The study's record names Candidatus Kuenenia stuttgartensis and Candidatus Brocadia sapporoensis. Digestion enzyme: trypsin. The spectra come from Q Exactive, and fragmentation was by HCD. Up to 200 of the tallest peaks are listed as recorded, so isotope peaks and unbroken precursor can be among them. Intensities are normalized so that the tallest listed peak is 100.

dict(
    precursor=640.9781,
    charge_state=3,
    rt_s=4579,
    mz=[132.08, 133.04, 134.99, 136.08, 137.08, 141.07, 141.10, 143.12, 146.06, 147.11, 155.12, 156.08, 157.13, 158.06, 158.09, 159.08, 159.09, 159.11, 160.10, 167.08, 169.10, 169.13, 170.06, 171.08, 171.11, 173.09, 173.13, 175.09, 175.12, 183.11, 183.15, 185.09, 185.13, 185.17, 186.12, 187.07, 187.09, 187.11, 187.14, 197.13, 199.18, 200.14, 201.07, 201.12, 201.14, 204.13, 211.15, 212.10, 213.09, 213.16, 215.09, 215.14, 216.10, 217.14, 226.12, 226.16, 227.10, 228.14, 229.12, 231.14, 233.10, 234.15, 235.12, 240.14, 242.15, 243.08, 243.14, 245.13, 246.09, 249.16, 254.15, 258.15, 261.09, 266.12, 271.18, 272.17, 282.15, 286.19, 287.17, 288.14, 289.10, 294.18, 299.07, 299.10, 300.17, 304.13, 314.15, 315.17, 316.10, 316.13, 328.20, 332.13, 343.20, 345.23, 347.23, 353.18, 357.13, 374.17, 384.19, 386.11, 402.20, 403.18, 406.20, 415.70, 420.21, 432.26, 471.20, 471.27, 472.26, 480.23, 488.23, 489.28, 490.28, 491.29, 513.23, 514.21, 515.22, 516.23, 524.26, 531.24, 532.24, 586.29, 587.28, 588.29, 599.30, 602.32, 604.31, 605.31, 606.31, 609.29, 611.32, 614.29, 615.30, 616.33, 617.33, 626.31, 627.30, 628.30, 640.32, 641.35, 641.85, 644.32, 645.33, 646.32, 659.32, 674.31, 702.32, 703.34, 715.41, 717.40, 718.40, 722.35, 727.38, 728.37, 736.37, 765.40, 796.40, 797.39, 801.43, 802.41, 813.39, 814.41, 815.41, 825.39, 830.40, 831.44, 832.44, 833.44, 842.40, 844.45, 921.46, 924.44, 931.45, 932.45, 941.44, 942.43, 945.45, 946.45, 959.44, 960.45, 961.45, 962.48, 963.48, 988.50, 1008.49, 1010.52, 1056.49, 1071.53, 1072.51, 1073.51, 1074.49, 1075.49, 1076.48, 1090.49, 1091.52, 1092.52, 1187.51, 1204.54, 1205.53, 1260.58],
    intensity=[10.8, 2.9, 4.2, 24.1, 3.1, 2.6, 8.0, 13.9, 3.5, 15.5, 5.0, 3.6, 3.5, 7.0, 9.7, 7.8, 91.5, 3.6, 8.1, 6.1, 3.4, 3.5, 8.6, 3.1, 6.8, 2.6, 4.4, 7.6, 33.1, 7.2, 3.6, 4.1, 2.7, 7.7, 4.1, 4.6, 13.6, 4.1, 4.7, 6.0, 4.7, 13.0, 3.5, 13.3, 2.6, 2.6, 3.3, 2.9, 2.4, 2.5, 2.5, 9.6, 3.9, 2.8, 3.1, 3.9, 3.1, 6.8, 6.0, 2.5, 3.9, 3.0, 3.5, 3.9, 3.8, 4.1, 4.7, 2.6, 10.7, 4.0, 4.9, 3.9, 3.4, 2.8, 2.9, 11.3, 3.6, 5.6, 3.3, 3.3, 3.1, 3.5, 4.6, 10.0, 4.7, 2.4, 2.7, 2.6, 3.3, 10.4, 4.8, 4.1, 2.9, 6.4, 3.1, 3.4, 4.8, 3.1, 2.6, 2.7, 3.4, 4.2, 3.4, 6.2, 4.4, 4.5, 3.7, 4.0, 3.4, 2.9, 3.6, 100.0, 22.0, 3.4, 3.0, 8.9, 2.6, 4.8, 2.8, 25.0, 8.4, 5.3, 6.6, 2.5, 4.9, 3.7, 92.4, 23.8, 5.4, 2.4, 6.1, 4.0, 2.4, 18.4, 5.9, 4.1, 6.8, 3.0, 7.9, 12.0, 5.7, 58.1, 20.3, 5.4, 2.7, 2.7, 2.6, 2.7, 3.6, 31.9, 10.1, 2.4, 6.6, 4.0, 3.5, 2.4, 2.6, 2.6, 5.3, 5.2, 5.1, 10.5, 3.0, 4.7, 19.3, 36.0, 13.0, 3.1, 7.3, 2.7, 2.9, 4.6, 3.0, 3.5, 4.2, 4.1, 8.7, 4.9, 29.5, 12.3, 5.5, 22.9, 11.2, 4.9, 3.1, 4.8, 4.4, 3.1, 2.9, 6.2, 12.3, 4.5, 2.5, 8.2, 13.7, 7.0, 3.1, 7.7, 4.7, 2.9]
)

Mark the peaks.
175.12 y1+, 345.23 y3+, 432.26 y4+, 489.28 y5+, 604.31 y6+, 717.40 y7+, 831.44 y8+, 962.48 y9+, 1091.52 y10+, 186.12 b2+, 300.17 b4+, 403.18 b5+, 531.24 b6+, 266.12 b6++, 644.32 b7+, 830.40 b8+, 415.70 b8++, 959.44 b9+, 1090.49 b10+, 1204.54 b11+, 158.09 y1-NH3+, 271.18 y2-NH3+, 328.20 y3-NH3+, 471.27 y5-H2O+, 472.26 y5-NH3+, 586.29 y6-H2O+, 587.28 y6-NH3+, 814.41 y8-NH3+, 945.45 y9-NH3+, 1073.51 y10-H2O+, 1074.49 y10-NH3+, 1260.58 y11-NH3+, 169.10 b2-NH3+, 226.12 b3-NH3+, 513.23 b6-H2O+, 514.21 b6-NH3+, 626.31 b7-H2O+, 627.30 b7-NH3+, 314.15 b7-NH3++, 941.44 b9-H2O+, 942.43 b9-NH3+, 1187.51 b11-NH3+, 272.17 a4+, 616.33 a7+, 802.41 a8+, 931.45 a9+, 143.12 internal-GL-CO, 171.11 internal-GL, 200.14 internal-NI-CO, 201.12 internal-ID-CO, 228.14 internal-NI, 229.12 internal-ID, 233.10 internal-EM-CO, 240.14 internal-SGL-H2O, 242.15 internal-QI, 243.08 internal-EM-H2O, 246.09 internal-MN, 258.15 internal-SGL, 261.09 internal-EM, 288.14 internal-WE-CO, 289.10 internal-GCQ, 315.17 internal-GSGL, 316.13 internal-WE, 159.09 imm W, 160.10 imm W isotope, 201.14 internal-NI-CO isotope, 490.28 y5+ isotope, 491.29 y5+ 2nd isotope, 532.24 b6+ isotope, 605.31 y6+ isotope, 606.31 y6+ 2nd isotope, 617.33 a7+ isotope, 628.30 b7-NH3+ isotope, 645.33 b7+ isotope, 646.32 b7+ 2nd isotope, 718.40 y7+ isotope, 815.41 y8-NH3+ isotope, 832.44 y8+ isotope, 833.44 y8+ 2nd isotope, 932.45 a9+ isotope, 946.45 y9-NH3+ isotope, 960.45 b9+ isotope, 961.45 b9+ 2nd isotope, 963.48 y9+ isotope, 1075.49 y10-NH3+ isotope, 1092.52 y10+ isotope, 1205.53 b11+ isotope

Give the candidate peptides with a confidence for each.
KGGGCQIWEMNIDGSGLR, probability 99%

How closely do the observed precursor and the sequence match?
The calculated m/z equals 640.9733; accordingly, the error equals +7.4 ppm.

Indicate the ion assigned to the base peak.
The signal at m/z 489.28 corresponds to y5+, namely the last 5 residues (GSGLR), charge 1+.

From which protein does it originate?
Hydrazine synthase subunit alpha (kuste2861, Q1Q0T2, Kuenenia stuttgartiensis), residues 126 to 143.

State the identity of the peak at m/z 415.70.
m/z 415.70 is identified as b8++, representing the first 8 residues (KGGGCQIW), charge 2+.